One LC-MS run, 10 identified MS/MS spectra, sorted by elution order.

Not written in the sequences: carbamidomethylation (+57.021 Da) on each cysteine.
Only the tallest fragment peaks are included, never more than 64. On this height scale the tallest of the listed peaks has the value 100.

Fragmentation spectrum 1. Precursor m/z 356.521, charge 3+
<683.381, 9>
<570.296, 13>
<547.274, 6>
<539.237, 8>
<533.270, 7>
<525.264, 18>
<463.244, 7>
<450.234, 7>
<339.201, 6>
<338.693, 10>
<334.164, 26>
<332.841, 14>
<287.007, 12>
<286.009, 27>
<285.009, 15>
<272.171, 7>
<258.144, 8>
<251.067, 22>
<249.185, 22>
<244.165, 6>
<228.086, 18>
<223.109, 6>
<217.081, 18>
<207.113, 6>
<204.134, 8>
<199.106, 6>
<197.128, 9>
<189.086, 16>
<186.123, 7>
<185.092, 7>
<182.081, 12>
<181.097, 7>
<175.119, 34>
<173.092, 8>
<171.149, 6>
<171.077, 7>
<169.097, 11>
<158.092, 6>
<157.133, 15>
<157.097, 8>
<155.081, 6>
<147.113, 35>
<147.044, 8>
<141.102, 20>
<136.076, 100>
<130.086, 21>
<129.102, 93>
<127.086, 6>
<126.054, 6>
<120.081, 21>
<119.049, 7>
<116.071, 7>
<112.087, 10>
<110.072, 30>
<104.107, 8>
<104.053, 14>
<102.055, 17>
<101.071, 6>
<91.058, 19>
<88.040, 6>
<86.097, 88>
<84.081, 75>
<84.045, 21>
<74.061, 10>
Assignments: 147.11 (y1 +K), 74.06 (y1(2+)), 570.30 (y5), 683.38 (y6 +L), 450.23 (y8(2+) +SE), 332.84 (y9(3+) +P), 169.10 (b2 +AP), 129.10 (y1-H2O), 130.09 (y1-NH3), 258.14 (y2-NH3), 141.10 (a2), 84.05 (Imm-E-H2O), 84.08 (Imm-K-NH3), 86.10 (Imm-L/I), 101.07 (Imm-Q), 102.06 (Imm-E), 110.07 (Imm-H)
Proposed sequence: APSELSAHQK [fairly confident, 90%]
Bonds covered: 5 of 9
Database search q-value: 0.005
Measured neutral mass: 1066.541 Da

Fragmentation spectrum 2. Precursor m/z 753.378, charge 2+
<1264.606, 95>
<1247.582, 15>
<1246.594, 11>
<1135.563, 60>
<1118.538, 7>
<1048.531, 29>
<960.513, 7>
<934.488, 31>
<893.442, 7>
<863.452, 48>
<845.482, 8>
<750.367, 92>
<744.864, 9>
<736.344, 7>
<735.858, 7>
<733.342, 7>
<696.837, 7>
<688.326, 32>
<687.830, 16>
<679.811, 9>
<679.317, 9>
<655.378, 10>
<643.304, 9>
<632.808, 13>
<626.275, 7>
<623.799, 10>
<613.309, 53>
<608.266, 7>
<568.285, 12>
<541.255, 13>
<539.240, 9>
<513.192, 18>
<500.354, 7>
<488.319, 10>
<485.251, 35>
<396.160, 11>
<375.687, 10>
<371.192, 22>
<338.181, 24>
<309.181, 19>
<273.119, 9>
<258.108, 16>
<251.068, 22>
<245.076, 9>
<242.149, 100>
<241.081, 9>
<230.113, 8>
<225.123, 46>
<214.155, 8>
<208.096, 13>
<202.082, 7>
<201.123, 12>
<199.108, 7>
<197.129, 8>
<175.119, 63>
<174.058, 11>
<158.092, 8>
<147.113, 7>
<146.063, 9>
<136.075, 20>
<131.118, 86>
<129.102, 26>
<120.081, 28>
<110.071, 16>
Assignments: 175.12 (y1 +R), 338.18 (y2 +Y), 485.25 (y3 +F), 613.31 (y4 +Q), 750.37 (y5 +H), 863.45 (y6 +L), 934.49 (y7 +A), 1048.53 (y8 +N), 1135.56 (y9 +S), 568.29 (y9(2+)), 1264.61 (y10 +E), 632.81 (y10(2+)), 696.84 (y11(2+) +Q), 242.15 (b2 +LQ), 371.19 (b3 +E), 643.30 (b6 +SNA), 893.44 (b8 +LH), 158.09 (y1-NH3), 733.34 (y5-NH3), 1118.54 (y9-NH3), 1246.59 (y10-H2O), 1247.58 (y10-NH3), 623.80 (y10-H2O(2+)), 687.83 (y11-H2O(2+)), 688.33 (y11-NH3(2+)), 225.12 (b2-NH3), 626.28 (b6-NH3), 214.16 (a2), 744.86 (parent-NH3(2+)), 202.08 (SN internal), 230.11 (QE-CO internal), 258.11 (QE internal), 273.12 (SNA internal), 110.07 (Imm-H), 120.08 (Imm-F), 136.08 (Imm-Y)
Proposed sequence: LQESNALHQFYR [confident, 99%]
Bonds covered: 11 of 11
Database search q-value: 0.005
Measured neutral mass: 1504.741 Da

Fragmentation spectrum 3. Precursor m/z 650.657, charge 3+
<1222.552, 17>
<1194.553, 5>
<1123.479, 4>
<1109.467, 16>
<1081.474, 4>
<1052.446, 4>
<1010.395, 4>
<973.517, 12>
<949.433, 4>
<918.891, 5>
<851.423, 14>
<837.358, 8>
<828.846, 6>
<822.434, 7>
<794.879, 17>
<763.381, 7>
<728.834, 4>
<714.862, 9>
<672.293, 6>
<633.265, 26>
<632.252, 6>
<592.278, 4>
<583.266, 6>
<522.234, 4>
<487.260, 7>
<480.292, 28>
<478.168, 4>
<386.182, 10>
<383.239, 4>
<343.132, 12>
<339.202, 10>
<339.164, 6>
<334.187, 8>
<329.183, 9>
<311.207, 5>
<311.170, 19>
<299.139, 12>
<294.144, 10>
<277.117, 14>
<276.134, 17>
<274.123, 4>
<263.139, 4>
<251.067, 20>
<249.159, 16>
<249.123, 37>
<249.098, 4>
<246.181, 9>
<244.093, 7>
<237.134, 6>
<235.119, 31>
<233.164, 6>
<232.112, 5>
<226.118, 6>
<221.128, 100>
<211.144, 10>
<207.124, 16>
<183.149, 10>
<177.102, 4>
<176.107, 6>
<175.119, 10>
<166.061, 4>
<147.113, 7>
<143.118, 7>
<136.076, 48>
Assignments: 147.11 (y1 +K), 246.18 (y2 +V), 383.24 (y3 +H), 480.29 (y4 +P), 714.86 (y12(2+)), 794.88 (y13(2+) +C), 851.42 (y14(2+) +I), 249.12 (b2 +TF), 522.23 (b4 +IC), 221.13 (a2), 334.19 (VPH internal), 136.08 (Imm-Y)
Proposed sequence: TFICTENRYDAVPHVK [fairly confident, 90%]
Bonds covered: 7 of 15
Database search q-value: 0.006
Measured neutral mass: 1948.949 Da

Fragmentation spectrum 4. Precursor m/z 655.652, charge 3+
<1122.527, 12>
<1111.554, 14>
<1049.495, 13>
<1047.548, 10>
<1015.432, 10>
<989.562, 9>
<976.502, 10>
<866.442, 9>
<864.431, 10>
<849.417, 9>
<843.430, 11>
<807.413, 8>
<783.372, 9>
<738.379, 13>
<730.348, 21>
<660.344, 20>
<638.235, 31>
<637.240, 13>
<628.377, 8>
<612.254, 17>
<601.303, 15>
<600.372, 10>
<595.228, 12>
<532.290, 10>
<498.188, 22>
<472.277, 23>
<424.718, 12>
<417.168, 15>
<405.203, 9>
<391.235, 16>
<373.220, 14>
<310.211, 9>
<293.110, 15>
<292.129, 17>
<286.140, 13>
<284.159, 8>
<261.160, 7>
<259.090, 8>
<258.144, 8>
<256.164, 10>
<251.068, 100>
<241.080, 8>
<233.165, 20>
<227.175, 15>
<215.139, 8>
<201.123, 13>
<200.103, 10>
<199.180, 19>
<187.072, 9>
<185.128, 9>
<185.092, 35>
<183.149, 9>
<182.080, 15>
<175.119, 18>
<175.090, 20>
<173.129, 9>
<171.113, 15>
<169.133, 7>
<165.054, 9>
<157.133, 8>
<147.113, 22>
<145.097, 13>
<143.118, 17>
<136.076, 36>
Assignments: 175.12 (y1 +R), 373.22 (y3 +PT), 601.30 (y5 +NN), 730.35 (y6 +E), 843.43 (y7 +L), 532.29 (b4), 660.34 (b5 +Q), 807.41 (b6 +F), 864.43 (b7 +G), 1122.53 (b9 +EE)
Proposed sequence: RVFEQFGEELENNPTR [fairly confident, 90%]
Bonds covered: 9 of 15
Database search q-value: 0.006
Measured neutral mass: 1963.934 Da

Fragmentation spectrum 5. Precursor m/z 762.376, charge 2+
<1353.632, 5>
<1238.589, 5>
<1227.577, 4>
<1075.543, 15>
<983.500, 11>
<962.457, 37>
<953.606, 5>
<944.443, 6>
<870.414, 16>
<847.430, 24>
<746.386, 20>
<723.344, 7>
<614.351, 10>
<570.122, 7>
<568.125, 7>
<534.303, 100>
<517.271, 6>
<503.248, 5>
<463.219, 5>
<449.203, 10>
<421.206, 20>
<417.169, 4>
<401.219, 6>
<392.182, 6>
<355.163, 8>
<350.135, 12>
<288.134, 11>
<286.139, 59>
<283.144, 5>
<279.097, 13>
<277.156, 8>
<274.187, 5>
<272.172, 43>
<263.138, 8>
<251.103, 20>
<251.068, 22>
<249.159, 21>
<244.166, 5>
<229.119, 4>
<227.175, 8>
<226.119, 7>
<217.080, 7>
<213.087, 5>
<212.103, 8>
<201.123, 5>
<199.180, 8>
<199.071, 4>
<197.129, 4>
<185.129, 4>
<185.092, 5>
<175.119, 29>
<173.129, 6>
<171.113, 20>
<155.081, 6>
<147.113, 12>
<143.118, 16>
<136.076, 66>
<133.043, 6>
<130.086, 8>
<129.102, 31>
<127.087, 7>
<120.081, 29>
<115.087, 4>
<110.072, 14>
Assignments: 175.12 (y1 +R), 274.19 (y2 +V), 534.30 (y4 +PY), 746.39 (y6 +PD), 847.43 (y7 +T), 962.46 (y8 +D), 1075.54 (y9 +I), 1353.63 (y11 +DY), 171.11 (b2 +VA), 286.14 (b3 +D), 449.20 (b4 +Y), 944.44 (y8-H2O), 143.12 (a2), 421.21 (a4), 185.09 (PD-CO internal), 199.07 (DT-H2O internal), 201.12 (ID-CO internal), 213.09 (PD internal), 217.08 (DT internal), 229.12 (ID internal), 249.16 (YI-CO internal), 251.10 (DY-CO internal), 263.14 (YV internal), 277.16 (YI internal), 279.10 (DY internal), 350.14 (ADY internal), 392.18 (DYI internal), 463.22 (ADYI internal), 136.08 (Imm-Y)
Proposed sequence: VADYIDTPDPYVR [confident, 99%]
Bonds covered: 9 of 12
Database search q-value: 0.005
Measured neutral mass: 1522.737 Da

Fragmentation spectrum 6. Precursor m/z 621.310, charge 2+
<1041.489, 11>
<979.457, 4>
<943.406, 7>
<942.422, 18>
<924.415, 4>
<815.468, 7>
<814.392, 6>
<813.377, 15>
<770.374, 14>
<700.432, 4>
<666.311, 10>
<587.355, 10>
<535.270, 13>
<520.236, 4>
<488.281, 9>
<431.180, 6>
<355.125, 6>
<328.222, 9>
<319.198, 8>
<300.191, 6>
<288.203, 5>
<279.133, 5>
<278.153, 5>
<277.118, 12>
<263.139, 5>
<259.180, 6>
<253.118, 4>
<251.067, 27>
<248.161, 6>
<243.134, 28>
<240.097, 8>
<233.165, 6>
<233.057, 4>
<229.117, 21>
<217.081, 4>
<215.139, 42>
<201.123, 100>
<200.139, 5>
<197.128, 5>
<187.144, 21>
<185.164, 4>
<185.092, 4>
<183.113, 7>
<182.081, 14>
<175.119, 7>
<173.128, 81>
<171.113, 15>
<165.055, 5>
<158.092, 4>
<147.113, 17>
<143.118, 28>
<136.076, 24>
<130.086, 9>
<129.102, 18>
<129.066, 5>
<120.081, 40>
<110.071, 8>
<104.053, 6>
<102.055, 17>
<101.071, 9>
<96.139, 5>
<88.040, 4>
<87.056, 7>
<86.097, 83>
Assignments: 147.11 (y1 +K), 248.16 (y2 +T), 319.20 (y3 +A), 535.27 (y5 +SE), 666.31 (y6 +M), 813.38 (y7 +F), 942.42 (y8 +E), 1041.49 (y9 +V), 201.12 (b2 +SL), 300.19 (b3 +V), 129.10 (y1-H2O), 130.09 (y1-NH3), 924.42 (y8-H2O), 183.11 (b2-H2O), 173.13 (a2), 217.08 (SE internal), 229.12 (VE internal), 277.12 (EF internal), 86.10 (Imm-L/I), 102.06 (Imm-E), 104.05 (Imm-M), 120.08 (Imm-F)
Proposed sequence: SLVEFMSEATK [confident, 99%]
Bonds covered: 8 of 10
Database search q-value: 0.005
Measured neutral mass: 1240.605 Da

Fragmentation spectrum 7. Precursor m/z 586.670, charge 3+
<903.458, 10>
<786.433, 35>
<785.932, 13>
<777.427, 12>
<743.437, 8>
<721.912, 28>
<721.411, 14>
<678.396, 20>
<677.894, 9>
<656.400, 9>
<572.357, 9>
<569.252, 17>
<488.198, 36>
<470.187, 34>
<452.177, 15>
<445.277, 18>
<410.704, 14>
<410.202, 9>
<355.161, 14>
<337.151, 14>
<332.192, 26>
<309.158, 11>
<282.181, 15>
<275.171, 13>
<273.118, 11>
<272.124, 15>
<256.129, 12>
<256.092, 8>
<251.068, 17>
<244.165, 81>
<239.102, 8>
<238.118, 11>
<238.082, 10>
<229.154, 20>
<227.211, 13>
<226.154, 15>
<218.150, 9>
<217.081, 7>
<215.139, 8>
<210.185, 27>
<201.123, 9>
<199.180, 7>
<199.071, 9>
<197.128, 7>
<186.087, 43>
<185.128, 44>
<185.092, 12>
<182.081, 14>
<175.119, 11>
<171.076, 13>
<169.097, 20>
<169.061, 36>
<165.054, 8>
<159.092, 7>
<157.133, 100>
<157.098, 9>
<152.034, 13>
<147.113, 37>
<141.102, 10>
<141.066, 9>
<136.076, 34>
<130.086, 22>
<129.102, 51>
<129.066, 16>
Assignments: 147.11 (y1 +K), 244.17 (y2 +P), 656.40 (y6), 743.44 (y14(2+)), 186.09 (b2 +GQ), 273.12 (b3 +S), 129.10 (y1-H2O), 130.09 (y1-NH3), 226.15 (y2-H2O), 169.06 (b2-NH3), 256.09 (b3-NH3), 238.12 (SPA-H2O internal), 256.13 (SPA internal), 282.18 (PAL internal)
Proposed sequence: GQSPALLAQHVLAEVPK [fairly confident, 90%]
Bonds covered: 5 of 16
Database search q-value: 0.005
Measured neutral mass: 1756.988 Da

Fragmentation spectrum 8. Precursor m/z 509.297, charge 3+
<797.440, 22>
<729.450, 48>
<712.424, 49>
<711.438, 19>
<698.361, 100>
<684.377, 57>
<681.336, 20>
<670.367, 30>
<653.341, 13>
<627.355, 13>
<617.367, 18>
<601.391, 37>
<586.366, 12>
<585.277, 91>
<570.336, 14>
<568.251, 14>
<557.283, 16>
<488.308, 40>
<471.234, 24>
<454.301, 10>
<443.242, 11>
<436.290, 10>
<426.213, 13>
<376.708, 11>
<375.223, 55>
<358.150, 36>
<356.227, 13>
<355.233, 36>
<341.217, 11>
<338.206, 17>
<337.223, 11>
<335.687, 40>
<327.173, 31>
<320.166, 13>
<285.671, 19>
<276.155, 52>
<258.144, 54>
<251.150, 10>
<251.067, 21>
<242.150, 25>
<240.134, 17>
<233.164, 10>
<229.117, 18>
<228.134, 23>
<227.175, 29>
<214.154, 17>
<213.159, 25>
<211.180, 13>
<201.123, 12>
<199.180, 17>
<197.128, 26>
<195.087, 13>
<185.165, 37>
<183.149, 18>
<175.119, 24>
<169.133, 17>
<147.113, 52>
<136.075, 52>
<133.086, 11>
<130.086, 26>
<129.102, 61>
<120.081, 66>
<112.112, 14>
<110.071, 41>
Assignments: 147.11 (y1 +K), 276.16 (y2 +E), 375.22 (y3 +V), 488.31 (y4 +L), 601.39 (y5 +I), 729.45 (y6 +Q), 358.15 (b3 +YGH), 471.23 (b4 +L), 585.28 (b5 +N), 698.36 (b6 +I), 129.10 (y1-H2O), 130.09 (y1-NH3), 258.14 (y2-H2O), 711.44 (y6-H2O), 712.42 (y6-NH3), 356.23 (y6-H2O(2+)), 568.25 (b5-NH3), 681.34 (b6-NH3), 443.24 (a4), 557.28 (a5), 670.37 (a6), 185.17 (IV-CO internal), 195.09 (GH internal), 199.18 (IL-CO internal), 201.12 (VE-CO internal), 213.16 (IV internal), 214.15 (QI-CO internal), 227.18 (IL internal), 228.13 (LN internal), 229.12 (VE internal), 242.15 (QI internal), 251.15 (HL internal), 341.22 (LNI internal), 355.23 (QIL internal), 454.30 (IVQI internal), 110.07 (Imm-H), 136.08 (Imm-Y)
Proposed sequence: YGHLNIVQILVEK [confident, 99%]
Bonds covered: 10 of 12
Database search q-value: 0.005
Measured neutral mass: 1524.869 Da

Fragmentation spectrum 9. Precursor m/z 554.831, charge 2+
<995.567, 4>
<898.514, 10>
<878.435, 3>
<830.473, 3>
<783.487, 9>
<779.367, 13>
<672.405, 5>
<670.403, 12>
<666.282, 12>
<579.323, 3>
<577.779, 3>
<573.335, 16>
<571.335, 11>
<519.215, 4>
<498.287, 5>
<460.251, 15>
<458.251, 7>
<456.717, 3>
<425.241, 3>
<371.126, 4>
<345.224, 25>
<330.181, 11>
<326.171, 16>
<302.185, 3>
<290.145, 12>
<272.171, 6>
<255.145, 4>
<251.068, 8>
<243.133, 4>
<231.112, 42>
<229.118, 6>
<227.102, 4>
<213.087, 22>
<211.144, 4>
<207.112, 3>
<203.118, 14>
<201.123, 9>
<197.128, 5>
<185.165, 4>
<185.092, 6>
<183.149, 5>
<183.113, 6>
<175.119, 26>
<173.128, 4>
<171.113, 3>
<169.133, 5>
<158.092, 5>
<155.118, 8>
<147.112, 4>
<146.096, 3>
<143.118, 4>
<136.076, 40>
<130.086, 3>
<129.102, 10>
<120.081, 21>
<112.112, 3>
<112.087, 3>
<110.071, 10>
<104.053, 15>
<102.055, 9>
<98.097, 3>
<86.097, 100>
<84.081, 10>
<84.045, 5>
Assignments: 175.12 (y1 +R), 272.17 (y2 +P), 458.25 (y3 +W), 571.34 (y4 +I), 670.40 (y5 +V), 783.49 (y6 +I), 898.51 (y7 +D), 995.57 (y8 +P), 498.29 (y8(2+)), 211.14 (b2 +IP), 326.17 (b3 +D), 158.09 (y1-NH3), 255.15 (y2-NH3), 183.15 (a2), 425.24 (PDIV internal), 86.10 (Imm-L/I), 112.09 (Imm-R-NH3)
Proposed sequence: IPDIVIWPR [confident, 99%]
Bonds covered: 8 of 8
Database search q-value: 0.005
Measured neutral mass: 1107.647 Da

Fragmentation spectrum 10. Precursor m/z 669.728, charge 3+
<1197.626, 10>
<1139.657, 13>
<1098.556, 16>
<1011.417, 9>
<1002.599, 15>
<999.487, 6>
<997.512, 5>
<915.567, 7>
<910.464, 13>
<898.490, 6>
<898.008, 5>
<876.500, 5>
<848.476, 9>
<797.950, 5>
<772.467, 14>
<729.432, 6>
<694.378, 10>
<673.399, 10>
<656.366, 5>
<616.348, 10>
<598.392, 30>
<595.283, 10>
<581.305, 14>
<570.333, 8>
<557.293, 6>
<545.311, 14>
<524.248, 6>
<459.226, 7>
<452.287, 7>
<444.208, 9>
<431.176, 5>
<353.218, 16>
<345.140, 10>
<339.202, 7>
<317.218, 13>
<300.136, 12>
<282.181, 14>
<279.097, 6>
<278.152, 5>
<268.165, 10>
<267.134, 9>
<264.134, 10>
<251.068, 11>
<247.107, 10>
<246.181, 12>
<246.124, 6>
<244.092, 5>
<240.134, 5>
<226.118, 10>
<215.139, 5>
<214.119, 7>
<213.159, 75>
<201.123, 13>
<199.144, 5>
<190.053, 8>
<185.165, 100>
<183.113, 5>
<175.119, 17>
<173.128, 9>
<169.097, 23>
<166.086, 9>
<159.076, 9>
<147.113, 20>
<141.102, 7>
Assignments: 147.11 (y1 +K), 246.18 (y2 +V), 317.22 (y3 +A), 598.39 (y6 +PAL), 915.57 (y9 +FAV), 1002.60 (y10 +S), 1139.66 (y11 +H), 570.33 (y11(2+)), 797.95 (y16(2+)), 848.48 (y17(2+) +T), 898.01 (y18(2+) +V), 213.16 (b2 +VL), 656.37 (b7), 452.29 (b5-H2O), 185.17 (a2), 141.10 (PA-CO internal), 159.08 (TG internal), 169.10 (PA internal), 173.13 (VT-CO internal), 183.11 (VT-H2O internal), 201.12 (VT internal), 244.09 (GAD internal), 268.17 (AVP internal), 282.18 (PAL internal), 339.20 (AVPA internal), 345.14 (TGAD internal), 353.22 (PALA internal)
Proposed sequence: VLVTGADVLHSFAVPALAVK [confident, 99%]
Bonds covered: 11 of 19
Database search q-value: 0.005
Measured neutral mass: 2006.162 Da

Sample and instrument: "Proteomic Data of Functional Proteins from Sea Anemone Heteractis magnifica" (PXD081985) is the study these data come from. Proteins of the sea anemone Heteractis magnifica tentacle and column were profiled by integrating transcriptome and shotgun proteomics to catalogue venom and functional protein families. This deposit holds tissue proteome runs; the tissues were compared descriptively. Enzyme used for proteolysis: trypsin. MS/MS on Q Exactive, fragmentation by HCD.